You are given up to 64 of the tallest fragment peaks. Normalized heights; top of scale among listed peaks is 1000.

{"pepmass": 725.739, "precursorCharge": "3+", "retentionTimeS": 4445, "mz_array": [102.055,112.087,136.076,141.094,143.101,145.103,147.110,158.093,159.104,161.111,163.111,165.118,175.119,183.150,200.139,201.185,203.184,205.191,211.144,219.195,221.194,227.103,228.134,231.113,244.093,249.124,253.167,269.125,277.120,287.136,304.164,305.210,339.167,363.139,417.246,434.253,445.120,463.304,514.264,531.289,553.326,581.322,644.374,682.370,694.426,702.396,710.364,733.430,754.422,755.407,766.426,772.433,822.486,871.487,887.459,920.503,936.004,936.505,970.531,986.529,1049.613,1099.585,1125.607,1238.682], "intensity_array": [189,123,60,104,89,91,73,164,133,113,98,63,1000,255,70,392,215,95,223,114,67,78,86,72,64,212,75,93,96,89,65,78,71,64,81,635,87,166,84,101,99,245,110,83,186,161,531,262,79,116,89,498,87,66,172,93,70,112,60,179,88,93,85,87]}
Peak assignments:
* 102.06 = immonium E
* 112.09 = immonium R-NH3
* 158.09 = y(1)-NH3
* 175.12 = y(1)
* 183.15 = internal PL-CO
* 200.14 = internal LN-CO
* 211.14 = internal PL
* 227.10 = internal EP
* 228.13 = internal LN
* 244.09 = internal DQ
* 249.12 = internal FE-CO
* 277.12 = internal FE
* 287.14 = y(2)-NH3
* 304.16 = y(2)
* 305.21 = cleaved tag
* 417.25 = y(3)
* 434.25 = b(1)
* 514.26 = y(4)-NH3
* 531.29 = y(4)
* 553.33 = a(2)
* 581.32 = b(2)
* 644.37 = y(5)
* 682.37 = a(3)
* 694.43 = internal PLLRVD
* 702.40 = b(9)++
* 710.36 = b(3)
* 733.43 = y(12)++
* 754.42 = y(6)-H2O
* 755.41 = y(6)-NH3
* 766.43 = b(10)++
* 772.43 = y(6)
* 871.49 = y(14)++
* 887.46 = y(7)
* 920.50 = b(5)
* 986.53 = y(8)
* 1125.61 = y(9)-NH3
* 1238.68 = y(10)-NH3
ID: (itraq8)-EFEPLLRVDQLNLER
Assignment confidence: 99%
Theoretical neutral mass: 2174.2002 Da
Share of listed intensity explained: 71%
Bonds covered: 12 of 14
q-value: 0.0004
Precursor neutral mass: 2174.195 Da

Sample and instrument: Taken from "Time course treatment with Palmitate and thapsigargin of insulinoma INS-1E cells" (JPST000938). The origin of the sample is Rattus rattus. Digestion enzyme: trypsin. Note that the data were acquired on LTQ Orbitrap Velos with HCD fragmentation.